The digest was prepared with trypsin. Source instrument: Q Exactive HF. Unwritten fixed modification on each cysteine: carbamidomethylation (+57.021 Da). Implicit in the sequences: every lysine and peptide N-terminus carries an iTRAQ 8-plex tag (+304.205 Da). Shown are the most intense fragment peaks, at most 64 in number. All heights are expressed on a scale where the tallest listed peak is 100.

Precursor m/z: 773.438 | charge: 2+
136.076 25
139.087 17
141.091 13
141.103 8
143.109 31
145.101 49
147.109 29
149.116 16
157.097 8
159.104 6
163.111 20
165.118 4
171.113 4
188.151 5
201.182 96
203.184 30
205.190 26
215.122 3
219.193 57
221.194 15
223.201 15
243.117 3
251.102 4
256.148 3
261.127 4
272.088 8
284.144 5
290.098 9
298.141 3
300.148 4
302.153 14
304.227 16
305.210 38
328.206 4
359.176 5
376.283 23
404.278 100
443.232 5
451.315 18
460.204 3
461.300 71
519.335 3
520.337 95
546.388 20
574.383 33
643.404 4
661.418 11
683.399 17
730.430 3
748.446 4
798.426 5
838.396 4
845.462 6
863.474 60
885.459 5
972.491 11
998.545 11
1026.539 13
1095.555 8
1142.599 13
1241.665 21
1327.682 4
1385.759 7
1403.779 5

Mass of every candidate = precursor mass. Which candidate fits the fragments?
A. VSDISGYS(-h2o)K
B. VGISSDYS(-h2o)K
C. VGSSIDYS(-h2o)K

It's B: VGISSDYS(-h2o)K.

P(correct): 90%
Peak annotations:
| m/z | ion |
|---|---|
| 136.076 | imm Y |
| 171.113 | int(GI) |
| 272.088 | int(SSD-H2O) |
| 290.098 | int(SSD) |
| 305.210 | whole tag |
| 376.283 | a1 |
| 404.278 | b1 |
| 443.232 | y5²⁺ |
| 451.315 | y1 |
| 461.300 | b2 |
| 520.337 | y2 |
| 546.388 | a3 |
| 574.383 | b3 |
| 643.404 | b4-H2O |
| 661.418 | b4 |
| 683.399 | y3 |
| 730.430 | b5-H2O |
| 748.446 | b5 |
| 798.426 | y4 |
| 845.462 | b6-H2O |
| 863.474 | b6 |
| 885.459 | y5 |
| 972.491 | y6 |
| 998.545 | a7 |
| 1026.539 | b7 |
| 1095.555 | b8 |
| 1142.599 | y8 |